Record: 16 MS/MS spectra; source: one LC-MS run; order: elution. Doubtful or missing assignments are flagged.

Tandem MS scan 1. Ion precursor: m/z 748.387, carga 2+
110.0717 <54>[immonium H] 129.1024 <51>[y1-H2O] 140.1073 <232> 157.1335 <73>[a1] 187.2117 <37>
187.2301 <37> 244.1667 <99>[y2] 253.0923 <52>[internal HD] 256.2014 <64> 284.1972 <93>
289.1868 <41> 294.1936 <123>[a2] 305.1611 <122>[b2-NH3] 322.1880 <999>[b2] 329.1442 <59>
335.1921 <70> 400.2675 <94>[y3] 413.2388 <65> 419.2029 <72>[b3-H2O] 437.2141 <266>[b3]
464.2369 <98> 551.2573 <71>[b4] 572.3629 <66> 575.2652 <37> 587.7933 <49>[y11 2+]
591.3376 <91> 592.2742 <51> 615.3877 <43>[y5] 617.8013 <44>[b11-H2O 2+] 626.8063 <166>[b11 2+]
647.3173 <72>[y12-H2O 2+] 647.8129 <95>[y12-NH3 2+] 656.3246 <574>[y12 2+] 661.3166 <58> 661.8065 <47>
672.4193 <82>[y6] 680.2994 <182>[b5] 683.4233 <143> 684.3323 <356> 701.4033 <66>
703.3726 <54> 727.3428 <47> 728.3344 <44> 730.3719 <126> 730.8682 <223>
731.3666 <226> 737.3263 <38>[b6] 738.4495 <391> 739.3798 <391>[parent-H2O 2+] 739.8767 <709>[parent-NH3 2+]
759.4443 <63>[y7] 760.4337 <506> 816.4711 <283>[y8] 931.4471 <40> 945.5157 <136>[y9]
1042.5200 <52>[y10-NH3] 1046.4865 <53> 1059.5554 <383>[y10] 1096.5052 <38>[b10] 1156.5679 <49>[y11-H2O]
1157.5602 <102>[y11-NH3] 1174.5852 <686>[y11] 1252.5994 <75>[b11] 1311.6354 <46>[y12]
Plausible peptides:
  K[Propionyl]HDNEGSGSKRPK	fairly confident, 90%
Modified residues: propionylation on K1
Intensity explained: 65%
Bonds covered: 10 of 12
Protein: X-ray repair cross-complementing protein 6 (XRCC6, P12956)

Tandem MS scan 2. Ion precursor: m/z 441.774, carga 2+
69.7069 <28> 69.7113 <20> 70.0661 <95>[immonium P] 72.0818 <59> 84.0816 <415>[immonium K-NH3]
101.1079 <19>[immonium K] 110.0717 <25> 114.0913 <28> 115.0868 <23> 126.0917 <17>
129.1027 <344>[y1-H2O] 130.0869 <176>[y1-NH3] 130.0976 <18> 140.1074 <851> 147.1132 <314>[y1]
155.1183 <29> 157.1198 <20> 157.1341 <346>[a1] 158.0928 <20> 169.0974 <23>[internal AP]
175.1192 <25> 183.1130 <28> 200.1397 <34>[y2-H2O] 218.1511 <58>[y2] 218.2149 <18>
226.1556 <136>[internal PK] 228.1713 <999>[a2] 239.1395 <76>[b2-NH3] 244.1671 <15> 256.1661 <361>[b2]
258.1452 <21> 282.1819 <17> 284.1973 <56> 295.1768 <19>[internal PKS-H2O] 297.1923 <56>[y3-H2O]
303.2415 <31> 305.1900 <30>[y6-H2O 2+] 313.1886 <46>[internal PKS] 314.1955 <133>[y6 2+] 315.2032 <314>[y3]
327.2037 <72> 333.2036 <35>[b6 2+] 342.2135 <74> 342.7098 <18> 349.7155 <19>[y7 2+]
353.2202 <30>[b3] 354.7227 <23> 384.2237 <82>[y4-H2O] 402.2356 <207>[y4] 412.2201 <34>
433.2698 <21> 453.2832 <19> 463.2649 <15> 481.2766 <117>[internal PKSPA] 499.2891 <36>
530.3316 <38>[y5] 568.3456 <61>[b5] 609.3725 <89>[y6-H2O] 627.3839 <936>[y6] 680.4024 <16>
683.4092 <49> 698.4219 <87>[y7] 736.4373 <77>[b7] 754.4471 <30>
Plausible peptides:
  K[Propionyl]APKSPAK	fairly confident, 90%
Modified residues: propionylation on K1
Intensity explained: 77%
Bonds covered: 7 of 7
Protein: Histone H1.4 (H1-4, P10412)

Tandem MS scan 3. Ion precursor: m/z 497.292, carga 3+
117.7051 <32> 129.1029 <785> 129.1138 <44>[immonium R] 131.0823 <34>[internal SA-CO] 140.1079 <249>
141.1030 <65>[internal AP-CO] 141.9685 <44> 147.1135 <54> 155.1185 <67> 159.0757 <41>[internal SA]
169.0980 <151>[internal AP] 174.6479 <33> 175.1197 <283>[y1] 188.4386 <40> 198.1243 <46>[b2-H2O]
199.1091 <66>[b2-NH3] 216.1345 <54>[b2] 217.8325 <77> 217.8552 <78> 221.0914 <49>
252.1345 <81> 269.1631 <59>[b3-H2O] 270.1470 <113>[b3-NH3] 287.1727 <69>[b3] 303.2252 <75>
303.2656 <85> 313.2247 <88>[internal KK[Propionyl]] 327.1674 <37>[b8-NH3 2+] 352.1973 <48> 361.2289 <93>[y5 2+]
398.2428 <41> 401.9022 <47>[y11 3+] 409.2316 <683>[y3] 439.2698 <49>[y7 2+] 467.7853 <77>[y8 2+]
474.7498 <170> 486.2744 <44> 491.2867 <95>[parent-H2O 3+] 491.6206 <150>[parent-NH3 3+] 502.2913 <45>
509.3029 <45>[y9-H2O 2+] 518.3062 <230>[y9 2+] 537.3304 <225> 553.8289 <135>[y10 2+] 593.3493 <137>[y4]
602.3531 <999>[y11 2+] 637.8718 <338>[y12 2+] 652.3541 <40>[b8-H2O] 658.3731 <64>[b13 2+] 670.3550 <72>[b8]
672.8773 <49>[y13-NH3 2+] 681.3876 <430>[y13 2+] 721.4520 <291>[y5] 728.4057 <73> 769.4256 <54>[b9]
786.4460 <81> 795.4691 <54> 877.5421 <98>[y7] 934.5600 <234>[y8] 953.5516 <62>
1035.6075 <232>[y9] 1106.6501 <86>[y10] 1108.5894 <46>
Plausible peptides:
  KSAPATGGVKK[Propionyl]PHR	leaning, 75%
  KSAPATGGVK[Propionyl]KPHR	doubtful, 15%
Same sequence; the site is what is uncertain.

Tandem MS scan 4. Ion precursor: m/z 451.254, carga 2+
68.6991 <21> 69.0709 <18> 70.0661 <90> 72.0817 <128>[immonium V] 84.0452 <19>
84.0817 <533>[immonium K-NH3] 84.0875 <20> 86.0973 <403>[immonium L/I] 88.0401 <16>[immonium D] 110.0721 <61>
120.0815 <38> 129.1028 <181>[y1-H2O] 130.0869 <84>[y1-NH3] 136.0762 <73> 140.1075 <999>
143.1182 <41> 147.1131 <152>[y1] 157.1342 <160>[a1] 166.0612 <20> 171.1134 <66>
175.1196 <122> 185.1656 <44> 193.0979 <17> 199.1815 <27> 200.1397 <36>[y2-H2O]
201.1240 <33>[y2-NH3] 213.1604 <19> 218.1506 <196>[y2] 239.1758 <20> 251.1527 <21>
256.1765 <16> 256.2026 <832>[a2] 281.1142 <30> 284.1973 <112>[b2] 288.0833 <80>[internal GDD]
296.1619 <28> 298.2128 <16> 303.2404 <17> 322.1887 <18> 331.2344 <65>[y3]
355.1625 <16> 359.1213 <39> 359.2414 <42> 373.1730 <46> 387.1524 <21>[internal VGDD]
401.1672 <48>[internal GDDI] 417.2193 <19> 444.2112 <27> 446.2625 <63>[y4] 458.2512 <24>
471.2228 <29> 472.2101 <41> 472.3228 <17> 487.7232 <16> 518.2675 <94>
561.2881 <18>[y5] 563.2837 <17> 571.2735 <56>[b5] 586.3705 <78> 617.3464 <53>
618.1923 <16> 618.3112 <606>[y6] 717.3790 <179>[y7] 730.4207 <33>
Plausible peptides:
  K[Propionyl]VGDDIAK	fairly confident, 90%
Modified residues: propionylation on K1
Intensity explained: 62%
Bonds covered: 7 of 7
Protein: Large ribosomal subunit protein uL11 (RPL12, P30050)

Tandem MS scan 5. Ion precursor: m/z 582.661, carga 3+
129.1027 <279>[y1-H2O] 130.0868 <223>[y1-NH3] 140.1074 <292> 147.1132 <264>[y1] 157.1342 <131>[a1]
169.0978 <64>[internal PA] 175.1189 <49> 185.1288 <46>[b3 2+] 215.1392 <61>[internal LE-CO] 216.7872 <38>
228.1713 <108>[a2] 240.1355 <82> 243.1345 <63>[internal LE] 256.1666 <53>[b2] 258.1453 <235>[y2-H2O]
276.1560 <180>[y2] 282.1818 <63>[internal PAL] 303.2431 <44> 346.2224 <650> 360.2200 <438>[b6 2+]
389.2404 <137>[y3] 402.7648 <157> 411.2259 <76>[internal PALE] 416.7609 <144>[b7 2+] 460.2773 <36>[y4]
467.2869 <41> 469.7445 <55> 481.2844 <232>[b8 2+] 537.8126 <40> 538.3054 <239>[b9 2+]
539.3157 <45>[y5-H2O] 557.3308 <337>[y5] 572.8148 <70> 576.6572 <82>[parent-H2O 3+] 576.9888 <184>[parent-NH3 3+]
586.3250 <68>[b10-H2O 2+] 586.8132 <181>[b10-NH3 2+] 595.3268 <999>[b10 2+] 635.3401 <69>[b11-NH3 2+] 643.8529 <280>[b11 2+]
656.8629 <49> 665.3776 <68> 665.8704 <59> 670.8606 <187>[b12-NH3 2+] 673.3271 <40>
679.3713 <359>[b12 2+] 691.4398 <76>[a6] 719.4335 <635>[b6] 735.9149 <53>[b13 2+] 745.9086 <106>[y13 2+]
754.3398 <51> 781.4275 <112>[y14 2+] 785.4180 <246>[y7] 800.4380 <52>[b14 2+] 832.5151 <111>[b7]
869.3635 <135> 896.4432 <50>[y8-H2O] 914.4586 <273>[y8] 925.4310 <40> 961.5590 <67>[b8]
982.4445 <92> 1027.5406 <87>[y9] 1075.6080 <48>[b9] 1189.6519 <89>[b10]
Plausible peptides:
  K[Propionyl]AIRGHLENNPALEK	tentative, 55%
  [Propionyl]-KAIRGHLENNPALEK	doubtful, 35%
Same sequence; the site is what is uncertain.

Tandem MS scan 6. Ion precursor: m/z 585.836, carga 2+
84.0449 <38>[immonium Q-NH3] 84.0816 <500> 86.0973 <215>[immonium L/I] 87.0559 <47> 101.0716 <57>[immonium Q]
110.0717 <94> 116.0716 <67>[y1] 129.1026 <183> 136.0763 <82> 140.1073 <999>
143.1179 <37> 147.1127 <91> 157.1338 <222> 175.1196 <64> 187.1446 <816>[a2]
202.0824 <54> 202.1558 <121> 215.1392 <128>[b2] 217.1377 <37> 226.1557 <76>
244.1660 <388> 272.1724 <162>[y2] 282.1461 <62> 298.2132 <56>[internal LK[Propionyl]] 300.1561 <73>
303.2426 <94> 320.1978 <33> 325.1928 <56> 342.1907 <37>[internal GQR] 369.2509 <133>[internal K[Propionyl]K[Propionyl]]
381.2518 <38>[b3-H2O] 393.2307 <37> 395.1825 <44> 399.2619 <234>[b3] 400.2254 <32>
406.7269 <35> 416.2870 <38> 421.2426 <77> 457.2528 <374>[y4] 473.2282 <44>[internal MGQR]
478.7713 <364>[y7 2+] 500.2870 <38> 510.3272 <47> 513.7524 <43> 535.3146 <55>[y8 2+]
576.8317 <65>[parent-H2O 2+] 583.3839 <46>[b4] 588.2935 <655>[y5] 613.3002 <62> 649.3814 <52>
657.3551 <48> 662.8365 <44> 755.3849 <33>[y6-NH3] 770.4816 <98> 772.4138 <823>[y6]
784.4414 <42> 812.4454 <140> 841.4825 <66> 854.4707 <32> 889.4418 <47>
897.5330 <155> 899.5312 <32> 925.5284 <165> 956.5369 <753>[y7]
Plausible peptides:
  TLK[Propionyl]K[Propionyl]MGQRP	fairly confident, 90%
Modified residues: propionylation on K3 and propionylation on K4
Intensity explained: 53%
Bonds covered: 7 of 8
Protein: Eukaryotic translation initiation factor 3 subunit L (EIF3L, Q9Y262)

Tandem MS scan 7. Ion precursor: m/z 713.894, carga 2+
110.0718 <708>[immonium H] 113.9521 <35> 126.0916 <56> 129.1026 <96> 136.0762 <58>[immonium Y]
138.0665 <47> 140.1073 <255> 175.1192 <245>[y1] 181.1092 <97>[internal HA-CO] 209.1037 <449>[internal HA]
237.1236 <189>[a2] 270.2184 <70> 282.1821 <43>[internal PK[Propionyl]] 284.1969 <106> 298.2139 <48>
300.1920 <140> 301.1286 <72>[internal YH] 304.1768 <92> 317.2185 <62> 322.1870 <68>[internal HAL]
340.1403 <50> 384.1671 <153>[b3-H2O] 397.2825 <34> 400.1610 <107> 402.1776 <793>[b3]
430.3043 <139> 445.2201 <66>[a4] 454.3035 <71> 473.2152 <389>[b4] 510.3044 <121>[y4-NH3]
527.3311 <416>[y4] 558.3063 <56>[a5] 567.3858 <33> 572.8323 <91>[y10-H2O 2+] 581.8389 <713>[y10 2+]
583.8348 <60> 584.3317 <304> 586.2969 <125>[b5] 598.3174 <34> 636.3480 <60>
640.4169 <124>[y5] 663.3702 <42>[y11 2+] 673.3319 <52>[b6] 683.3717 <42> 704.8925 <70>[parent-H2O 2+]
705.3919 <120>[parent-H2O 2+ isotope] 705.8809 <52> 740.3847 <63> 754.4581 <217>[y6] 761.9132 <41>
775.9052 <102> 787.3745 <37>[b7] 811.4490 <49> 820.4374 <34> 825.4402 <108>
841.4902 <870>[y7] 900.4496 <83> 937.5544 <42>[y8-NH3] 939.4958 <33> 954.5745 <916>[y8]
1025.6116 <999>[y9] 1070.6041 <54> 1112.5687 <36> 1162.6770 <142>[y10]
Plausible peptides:
  TYHALSNLPK[Propionyl]AR	fairly confident, 90%
Modified residues: propionylation on K10
Intensity explained: 77%
Bonds covered: 9 of 11
Protein: 26S proteasome non-ATPase regulatory subunit 11 (PSMD11, O00231)

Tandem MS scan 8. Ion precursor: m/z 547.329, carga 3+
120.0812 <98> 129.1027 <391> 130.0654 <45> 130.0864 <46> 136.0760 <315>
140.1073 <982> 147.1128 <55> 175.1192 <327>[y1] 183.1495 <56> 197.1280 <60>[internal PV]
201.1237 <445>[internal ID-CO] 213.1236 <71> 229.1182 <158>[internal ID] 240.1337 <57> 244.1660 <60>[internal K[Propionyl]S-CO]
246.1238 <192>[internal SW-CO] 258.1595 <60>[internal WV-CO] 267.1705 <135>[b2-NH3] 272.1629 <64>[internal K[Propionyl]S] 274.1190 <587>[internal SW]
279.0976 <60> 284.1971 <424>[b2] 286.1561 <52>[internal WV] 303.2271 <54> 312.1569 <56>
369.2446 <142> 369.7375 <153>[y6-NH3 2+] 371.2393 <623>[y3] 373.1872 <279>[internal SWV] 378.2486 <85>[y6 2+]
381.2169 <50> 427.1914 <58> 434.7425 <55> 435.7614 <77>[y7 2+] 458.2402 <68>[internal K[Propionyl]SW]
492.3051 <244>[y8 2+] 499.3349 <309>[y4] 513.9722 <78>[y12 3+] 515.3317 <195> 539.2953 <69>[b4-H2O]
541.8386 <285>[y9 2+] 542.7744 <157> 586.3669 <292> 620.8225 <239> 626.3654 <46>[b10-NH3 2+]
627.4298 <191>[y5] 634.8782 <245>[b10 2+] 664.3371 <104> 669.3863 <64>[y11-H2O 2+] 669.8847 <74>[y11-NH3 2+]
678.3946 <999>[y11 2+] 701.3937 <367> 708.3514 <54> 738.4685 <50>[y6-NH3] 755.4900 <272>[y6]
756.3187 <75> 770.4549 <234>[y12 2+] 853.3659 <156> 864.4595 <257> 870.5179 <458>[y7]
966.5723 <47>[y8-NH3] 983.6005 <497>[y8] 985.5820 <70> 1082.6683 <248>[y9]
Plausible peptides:
  VK[Propionyl]SWVIDQKKPVR at M+1	fairly confident, 90%
Modified residues: propionylation on K2
Intensity explained: 64%
Bonds covered: 10 of 12
Protein: Obg-like ATPase 1 (OLA1, Q9NTK5)

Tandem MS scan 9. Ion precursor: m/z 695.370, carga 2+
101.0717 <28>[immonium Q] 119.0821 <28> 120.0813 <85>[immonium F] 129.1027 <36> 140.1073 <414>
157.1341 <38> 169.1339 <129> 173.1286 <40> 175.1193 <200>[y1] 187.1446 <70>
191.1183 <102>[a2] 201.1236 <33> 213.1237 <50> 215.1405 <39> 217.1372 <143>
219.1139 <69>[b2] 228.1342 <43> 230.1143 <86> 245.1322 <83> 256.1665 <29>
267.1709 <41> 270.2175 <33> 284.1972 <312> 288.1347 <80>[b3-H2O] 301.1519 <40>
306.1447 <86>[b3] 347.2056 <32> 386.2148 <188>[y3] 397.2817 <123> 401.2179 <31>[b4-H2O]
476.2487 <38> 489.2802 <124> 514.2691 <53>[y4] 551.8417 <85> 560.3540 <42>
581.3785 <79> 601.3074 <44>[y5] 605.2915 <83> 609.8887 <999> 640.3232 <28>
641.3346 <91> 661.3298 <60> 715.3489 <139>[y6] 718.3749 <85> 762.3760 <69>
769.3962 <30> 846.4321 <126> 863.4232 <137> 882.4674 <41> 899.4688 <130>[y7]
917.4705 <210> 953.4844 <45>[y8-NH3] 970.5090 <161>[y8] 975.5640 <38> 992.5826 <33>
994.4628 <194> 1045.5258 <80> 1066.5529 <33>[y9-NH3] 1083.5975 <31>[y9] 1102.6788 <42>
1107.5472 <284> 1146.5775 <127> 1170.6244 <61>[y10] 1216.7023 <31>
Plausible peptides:
  AFSLAK[Propionyl]NSQPNR at M+1	fairly confident, 90%
Modified residues: propionylation on K6
Intensity explained: 24%
Bonds covered: 9 of 11
Protein: Cyclin-dependent kinase 9 (CDK9, P50750)

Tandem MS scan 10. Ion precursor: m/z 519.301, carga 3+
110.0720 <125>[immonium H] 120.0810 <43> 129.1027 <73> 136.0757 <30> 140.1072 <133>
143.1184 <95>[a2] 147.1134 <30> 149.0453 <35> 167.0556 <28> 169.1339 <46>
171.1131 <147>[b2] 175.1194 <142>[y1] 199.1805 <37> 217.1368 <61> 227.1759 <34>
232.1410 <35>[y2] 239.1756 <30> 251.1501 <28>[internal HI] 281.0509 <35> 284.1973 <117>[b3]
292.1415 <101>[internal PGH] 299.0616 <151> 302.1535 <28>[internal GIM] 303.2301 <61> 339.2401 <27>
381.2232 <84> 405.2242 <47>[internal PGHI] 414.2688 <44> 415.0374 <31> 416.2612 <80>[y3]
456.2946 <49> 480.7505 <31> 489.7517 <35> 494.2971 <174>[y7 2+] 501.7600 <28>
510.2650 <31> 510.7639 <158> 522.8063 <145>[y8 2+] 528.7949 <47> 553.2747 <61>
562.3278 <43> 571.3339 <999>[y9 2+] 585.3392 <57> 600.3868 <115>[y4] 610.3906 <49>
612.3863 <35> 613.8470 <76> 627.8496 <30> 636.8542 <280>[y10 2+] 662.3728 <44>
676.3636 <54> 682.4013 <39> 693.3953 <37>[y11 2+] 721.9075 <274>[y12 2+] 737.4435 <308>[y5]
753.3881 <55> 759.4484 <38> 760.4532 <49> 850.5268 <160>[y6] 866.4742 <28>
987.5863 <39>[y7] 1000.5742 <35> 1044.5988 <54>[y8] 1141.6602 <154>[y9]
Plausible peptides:
  IGIMPGHIHK[Propionyl]K[Propionyl]GR	fairly confident, 90%
Modified residues: propionylation on K10 and propionylation on K11
Intensity explained: 64%
Bonds covered: 12 of 12
Protein: Succinate--CoA ligase [ADP/GDP-forming] subunit alpha, mitochondrial (SUCLG1, P53597)

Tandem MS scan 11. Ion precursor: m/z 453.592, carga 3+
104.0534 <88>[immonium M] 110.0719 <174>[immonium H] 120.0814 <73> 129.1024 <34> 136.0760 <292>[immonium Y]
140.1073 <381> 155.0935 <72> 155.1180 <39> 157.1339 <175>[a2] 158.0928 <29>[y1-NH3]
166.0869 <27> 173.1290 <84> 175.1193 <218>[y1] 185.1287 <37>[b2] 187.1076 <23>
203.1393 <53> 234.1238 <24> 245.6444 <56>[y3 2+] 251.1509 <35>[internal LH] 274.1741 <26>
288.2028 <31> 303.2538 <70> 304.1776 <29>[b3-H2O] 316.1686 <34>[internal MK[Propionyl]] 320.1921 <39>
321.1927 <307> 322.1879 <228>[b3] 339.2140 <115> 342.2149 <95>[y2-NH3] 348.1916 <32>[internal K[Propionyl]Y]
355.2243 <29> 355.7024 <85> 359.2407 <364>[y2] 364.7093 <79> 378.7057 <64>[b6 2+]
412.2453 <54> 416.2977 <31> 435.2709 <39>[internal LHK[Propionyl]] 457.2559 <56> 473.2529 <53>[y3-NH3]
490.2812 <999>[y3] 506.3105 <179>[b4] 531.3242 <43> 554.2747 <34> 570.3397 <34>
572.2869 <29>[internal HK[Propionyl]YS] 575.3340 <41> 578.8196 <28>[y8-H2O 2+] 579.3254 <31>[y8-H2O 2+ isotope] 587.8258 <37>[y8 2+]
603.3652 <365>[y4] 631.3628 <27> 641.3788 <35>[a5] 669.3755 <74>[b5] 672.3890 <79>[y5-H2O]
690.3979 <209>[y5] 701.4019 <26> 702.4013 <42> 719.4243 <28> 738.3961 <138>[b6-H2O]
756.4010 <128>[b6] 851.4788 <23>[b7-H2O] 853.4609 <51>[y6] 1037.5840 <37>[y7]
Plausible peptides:
  ALHK[Propionyl]YSLMK[Propionyl]R	fairly confident, 90%
Modified residues: propionylation on K4 and propionylation on K9
Intensity explained: 69%
Bonds covered: 8 of 9
Protein: Sorting nexin-8 (SNX8, Q9Y5X2)

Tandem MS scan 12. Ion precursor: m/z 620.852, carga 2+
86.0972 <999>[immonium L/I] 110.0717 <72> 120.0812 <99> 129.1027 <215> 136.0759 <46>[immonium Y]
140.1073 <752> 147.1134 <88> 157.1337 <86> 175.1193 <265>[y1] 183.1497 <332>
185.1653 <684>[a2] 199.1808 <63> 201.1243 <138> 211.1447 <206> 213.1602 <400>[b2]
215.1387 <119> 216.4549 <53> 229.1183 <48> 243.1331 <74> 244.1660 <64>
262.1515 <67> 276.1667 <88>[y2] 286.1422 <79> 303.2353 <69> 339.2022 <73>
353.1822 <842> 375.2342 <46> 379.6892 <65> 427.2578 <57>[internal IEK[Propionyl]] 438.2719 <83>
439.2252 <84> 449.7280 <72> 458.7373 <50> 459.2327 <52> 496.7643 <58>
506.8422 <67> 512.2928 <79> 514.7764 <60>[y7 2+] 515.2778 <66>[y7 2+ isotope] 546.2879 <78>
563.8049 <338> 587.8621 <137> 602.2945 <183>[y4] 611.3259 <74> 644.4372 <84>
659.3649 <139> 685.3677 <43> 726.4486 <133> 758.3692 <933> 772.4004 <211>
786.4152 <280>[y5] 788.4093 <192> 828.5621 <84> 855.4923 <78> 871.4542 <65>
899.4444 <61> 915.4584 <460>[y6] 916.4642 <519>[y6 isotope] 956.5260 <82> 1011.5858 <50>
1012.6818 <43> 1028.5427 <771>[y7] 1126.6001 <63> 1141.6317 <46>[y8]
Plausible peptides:
  VIIEK[Propionyl]YYTR	fairly confident, 90%
Modified residues: propionylation on K5
Intensity explained: 41%
Bonds covered: 7 of 8
Protein: Small ribosomal subunit protein eS17 (RPS17, P08708)

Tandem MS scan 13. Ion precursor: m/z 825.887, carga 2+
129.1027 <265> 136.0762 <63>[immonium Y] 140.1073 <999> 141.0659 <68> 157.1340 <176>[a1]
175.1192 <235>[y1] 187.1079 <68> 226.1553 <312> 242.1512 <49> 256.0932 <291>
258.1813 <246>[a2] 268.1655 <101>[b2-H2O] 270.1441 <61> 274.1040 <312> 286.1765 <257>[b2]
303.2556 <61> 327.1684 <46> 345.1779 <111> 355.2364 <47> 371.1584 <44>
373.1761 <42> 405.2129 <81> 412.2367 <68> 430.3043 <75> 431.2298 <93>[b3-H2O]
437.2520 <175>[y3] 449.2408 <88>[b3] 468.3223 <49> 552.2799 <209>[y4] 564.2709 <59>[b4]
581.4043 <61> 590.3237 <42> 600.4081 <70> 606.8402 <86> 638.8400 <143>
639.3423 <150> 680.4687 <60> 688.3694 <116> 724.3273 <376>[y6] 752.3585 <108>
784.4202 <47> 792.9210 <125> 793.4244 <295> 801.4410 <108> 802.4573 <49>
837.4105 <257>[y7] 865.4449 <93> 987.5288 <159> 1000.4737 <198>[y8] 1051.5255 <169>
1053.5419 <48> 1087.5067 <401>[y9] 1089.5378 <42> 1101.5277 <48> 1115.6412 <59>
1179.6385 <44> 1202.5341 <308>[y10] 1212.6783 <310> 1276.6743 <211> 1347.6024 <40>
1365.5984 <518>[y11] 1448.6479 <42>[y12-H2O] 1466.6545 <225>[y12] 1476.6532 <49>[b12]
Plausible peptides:
  K[Propionyl]TYDSYLGDDYVR	leaning, 80%
  [Propionyl]-KTYDSYLGDDYVR	doubtful, 10%
Same sequence; the site is what is uncertain.
Protein: Serotransferrin (TF, Q29443)

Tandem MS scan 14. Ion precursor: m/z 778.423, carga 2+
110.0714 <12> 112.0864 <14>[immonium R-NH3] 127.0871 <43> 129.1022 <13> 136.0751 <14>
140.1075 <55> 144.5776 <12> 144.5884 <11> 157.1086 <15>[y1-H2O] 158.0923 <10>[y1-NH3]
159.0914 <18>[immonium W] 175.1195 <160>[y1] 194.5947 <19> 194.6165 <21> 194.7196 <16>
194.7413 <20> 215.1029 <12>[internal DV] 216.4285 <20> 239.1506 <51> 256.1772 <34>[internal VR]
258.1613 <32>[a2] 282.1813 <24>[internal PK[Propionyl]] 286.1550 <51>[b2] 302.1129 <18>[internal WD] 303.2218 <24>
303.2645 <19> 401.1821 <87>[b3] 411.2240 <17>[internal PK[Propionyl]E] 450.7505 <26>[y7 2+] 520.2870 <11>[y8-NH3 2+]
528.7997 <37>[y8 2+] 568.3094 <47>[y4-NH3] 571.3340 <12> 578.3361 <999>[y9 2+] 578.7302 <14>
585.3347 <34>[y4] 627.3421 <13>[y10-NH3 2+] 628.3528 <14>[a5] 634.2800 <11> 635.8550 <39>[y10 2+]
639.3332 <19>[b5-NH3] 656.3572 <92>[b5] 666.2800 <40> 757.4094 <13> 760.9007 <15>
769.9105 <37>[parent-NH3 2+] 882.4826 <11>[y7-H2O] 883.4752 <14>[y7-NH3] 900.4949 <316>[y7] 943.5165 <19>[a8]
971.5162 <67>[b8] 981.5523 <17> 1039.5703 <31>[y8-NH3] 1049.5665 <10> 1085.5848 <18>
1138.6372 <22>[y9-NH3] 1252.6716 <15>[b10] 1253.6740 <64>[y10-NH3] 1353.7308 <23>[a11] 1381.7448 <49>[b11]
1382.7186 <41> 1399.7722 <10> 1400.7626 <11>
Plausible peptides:
  VWDVRPFAPK[Propionyl]ER	fairly confident, 90%
Modified residues: propionylation on K10
Intensity explained: 82%
Bonds covered: 7 of 11
Protein: U5 small nuclear ribonucleoprotein 40 kDa protein (SNRNP40, Q96DI7)

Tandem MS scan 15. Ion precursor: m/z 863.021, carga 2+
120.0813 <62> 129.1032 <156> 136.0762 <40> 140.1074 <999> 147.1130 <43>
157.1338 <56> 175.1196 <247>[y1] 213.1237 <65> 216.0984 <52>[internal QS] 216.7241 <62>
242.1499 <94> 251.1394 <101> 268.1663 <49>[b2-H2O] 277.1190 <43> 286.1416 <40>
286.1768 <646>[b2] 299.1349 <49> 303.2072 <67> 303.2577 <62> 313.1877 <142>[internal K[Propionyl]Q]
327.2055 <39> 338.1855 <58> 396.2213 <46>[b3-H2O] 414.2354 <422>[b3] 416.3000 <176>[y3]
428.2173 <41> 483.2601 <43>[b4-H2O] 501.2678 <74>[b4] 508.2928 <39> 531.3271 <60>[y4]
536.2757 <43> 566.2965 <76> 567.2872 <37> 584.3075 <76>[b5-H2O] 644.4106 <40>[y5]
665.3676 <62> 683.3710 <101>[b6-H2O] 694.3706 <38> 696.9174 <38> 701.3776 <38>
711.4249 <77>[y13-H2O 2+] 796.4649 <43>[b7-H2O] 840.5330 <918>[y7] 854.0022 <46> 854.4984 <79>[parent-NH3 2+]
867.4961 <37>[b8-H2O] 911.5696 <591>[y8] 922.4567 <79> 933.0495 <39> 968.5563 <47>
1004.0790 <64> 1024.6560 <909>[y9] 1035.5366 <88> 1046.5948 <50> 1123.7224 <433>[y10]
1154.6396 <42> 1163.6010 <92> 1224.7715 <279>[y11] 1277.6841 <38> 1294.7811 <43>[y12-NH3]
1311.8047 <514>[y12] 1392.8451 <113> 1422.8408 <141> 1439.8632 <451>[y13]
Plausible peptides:
  TK[Propionyl]QSTVLAPVIDLKR	fairly confident, 90%
Modified residues: propionylation on K2
Intensity explained: 67%
Bonds covered: 11 of 14
Protein: Splicing factor 45 (RBM17, Q96I25)

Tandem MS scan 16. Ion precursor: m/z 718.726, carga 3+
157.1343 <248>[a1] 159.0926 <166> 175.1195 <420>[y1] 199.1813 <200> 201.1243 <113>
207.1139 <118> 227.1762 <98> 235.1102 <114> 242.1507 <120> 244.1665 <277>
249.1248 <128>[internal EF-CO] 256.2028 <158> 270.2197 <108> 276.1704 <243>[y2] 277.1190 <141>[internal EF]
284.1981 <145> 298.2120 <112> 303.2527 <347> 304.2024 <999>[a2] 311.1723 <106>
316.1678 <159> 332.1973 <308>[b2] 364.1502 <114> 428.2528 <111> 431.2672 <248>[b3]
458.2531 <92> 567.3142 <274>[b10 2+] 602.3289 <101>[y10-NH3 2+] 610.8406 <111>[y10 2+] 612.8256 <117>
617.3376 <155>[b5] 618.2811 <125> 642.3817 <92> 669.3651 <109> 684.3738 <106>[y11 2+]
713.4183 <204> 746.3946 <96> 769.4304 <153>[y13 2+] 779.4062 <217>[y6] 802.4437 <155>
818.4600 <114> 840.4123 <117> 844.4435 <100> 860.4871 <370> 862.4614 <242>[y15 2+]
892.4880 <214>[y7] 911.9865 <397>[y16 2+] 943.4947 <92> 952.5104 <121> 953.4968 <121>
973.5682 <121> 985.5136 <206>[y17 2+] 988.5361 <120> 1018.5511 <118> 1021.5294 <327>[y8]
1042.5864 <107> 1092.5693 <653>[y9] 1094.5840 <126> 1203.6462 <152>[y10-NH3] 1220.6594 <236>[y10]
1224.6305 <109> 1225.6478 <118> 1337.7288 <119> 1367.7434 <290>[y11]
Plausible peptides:
  K[Propionyl]FVADGIFKAELNEFLTR	fairly confident, 85%
Modified residues: propionylation on K1
Intensity explained: 54%
Bonds covered: 12 of 17
Protein: Small ribosomal subunit protein uS3 (RPS3, P23396)

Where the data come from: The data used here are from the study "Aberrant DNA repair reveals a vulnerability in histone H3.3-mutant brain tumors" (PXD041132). The sample material stems from Homo sapiens. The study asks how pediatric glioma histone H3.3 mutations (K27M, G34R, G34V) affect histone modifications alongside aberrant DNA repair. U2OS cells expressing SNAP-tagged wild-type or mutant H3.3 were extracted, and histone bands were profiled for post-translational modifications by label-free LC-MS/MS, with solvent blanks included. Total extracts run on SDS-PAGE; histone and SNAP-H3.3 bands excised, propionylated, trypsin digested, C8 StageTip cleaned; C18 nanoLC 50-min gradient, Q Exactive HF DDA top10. Conditions of this sample: strain: U2OS; material: cells (histone gel bands from total extract). The proteins had been digested by trypsin. The instrument was Q Exactive HF, and the fragmentation method was HCD.